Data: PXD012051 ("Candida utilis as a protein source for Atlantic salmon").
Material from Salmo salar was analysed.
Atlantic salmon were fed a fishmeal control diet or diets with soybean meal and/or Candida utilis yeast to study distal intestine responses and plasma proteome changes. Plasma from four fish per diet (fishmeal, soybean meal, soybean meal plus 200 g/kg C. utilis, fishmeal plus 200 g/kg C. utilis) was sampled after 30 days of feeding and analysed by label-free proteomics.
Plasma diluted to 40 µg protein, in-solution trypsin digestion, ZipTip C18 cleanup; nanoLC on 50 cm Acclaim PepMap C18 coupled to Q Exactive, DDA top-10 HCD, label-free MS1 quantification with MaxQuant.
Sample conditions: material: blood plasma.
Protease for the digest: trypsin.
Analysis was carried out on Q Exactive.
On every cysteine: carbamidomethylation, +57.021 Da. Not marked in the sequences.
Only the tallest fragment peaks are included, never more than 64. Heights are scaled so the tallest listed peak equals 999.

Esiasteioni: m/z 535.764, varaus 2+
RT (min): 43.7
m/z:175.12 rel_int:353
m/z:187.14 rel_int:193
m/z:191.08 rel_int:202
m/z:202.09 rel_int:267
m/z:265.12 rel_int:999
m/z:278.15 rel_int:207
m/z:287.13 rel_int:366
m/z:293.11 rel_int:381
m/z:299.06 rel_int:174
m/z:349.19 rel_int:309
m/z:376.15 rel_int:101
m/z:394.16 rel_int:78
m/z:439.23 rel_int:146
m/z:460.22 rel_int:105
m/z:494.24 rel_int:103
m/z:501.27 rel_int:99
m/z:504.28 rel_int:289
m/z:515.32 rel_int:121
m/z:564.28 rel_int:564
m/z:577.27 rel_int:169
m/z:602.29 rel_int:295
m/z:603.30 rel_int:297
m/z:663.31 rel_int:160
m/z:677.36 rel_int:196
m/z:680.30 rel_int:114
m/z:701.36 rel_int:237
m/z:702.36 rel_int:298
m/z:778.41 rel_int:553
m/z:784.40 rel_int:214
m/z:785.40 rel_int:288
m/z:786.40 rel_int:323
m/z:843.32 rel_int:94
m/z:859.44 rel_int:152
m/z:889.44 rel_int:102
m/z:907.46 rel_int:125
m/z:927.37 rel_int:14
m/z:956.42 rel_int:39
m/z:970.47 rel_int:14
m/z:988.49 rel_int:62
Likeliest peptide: YETISQAMK (99%)
Modified residues: none
Molecular formula: C46H75N11O16S
Calculated monoisotopic mass: 1069.5114 Da
Termini: one end was not made by the enzyme
Order taken from the database: S5-Q6, M8-K9
Fragment annotation:
m/z:175.12 rel_int:353 label:none
m/z:187.14 rel_int:193 label:none
m/z:191.08 rel_int:202 label:none
m/z:202.09 rel_int:267 label:none
m/z:265.12 rel_int:999 label:a2
m/z:278.15 rel_int:207 label:y2
m/z:287.13 rel_int:366 label:int. SQA
m/z:293.11 rel_int:381 label:b2
m/z:299.06 rel_int:174 label:none
m/z:349.19 rel_int:309 label:y3
m/z:376.15 rel_int:101 label:b3-H2O
m/z:394.16 rel_int:78 label:b3
m/z:439.23 rel_int:146 label:none
m/z:460.22 rel_int:105 label:y4-NH3
m/z:494.24 rel_int:103 label:none
m/z:501.27 rel_int:99 label:none
m/z:504.28 rel_int:289 label:none
m/z:515.32 rel_int:121 label:none
m/z:564.28 rel_int:564 label:y5
m/z:577.27 rel_int:169 label:none
m/z:602.29 rel_int:295 label:none
m/z:603.30 rel_int:297 label:none
m/z:663.31 rel_int:160 label:none
m/z:677.36 rel_int:196 label:y6
m/z:680.30 rel_int:114 label:none
m/z:701.36 rel_int:237 label:none
m/z:702.36 rel_int:298 label:none
m/z:778.41 rel_int:553 label:y7
m/z:784.40 rel_int:214 label:none
m/z:785.40 rel_int:288 label:none
m/z:786.40 rel_int:323 label:none
m/z:843.32 rel_int:94 label:none
m/z:859.44 rel_int:152 label:none
m/z:889.44 rel_int:102 label:y8-H2O
m/z:907.46 rel_int:125 label:y8
m/z:927.37 rel_int:14 label:none
m/z:956.42 rel_int:39 label:none
m/z:970.47 rel_int:14 label:none
m/z:988.49 rel_int:62 label:none